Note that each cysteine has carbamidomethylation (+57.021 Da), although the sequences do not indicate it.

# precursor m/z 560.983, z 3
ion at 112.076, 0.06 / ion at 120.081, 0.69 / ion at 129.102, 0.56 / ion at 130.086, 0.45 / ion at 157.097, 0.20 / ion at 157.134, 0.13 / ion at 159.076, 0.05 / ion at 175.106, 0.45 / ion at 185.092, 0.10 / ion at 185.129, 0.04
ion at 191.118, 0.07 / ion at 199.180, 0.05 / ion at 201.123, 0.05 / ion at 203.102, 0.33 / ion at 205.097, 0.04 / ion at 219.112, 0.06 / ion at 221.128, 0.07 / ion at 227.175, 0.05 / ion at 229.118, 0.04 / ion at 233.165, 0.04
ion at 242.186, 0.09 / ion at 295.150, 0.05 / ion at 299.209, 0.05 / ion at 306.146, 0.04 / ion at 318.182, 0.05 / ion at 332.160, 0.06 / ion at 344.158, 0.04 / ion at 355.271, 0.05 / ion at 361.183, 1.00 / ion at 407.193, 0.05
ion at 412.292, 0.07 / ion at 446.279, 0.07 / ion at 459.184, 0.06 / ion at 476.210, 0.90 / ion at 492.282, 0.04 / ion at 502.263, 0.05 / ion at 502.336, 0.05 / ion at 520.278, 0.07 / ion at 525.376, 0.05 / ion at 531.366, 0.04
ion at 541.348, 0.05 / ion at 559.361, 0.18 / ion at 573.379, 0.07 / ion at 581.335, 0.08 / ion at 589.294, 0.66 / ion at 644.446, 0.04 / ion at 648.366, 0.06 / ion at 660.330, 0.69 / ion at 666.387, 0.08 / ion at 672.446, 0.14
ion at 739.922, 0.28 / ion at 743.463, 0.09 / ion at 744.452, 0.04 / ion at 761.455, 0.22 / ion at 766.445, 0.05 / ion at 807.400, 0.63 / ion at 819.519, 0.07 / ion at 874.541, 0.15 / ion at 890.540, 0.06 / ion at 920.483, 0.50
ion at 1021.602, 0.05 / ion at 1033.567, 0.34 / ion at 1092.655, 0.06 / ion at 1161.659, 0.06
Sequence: TTFGLKILFAIDGER - firm, 99%
Mods: none
Theoretical neutral mass: 1679.9247 Da
Bond coverage: 11 of 14
Residues whose order the peaks leave open: G13-R15
Peak annotations: 120.081 -> imm(F); 157.134 -> internal AI-CO; 175.106 -> a(2); 185.092 -> b(2)-H2O; 185.129 -> internal AI; 191.118 -> internal FA-CO; 199.180 -> internal IL-CO; 201.123 -> internal ID-CO; 203.102 -> b(2); 205.097 -> internal FG; 219.112 -> internal FA; 227.175 -> internal IL; 229.118 -> internal ID; 242.186 -> internal LK; 295.150 -> y(5)++; 299.209 -> internal GLK; 306.146 -> internal TFG; 318.182 -> internal FGL; 332.160 -> b(3)-H2O; 344.158 -> y(3)-NH3; 355.271 -> internal LKI; 361.183 -> y(3); 407.193 -> b(4); 412.292 -> internal GLKI; 446.279 -> internal FGLK; 459.184 -> y(4)-NH3; 476.210 -> y(4); 492.282 -> a(5); 502.263 -> b(5)-H2O; 502.336 -> internal KILF; 520.278 -> b(5); 581.335 -> y(10)++; 589.294 -> y(5); 648.366 -> b(6); 660.330 -> y(6); 666.387 -> y(12)++; 739.922 -> y(13)++; 761.455 -> b(7); 807.400 -> y(7); 874.541 -> b(8); 920.483 -> y(8); 1021.602 -> b(9); 1033.567 -> y(9); 1161.659 -> y(10)

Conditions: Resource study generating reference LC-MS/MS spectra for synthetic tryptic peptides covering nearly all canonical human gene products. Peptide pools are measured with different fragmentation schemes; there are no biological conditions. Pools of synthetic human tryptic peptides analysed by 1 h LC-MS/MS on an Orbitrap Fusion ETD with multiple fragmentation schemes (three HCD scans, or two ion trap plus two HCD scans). Sample details: run type: standard. These are HCD spectra. These are synthetic peptides, not a digest.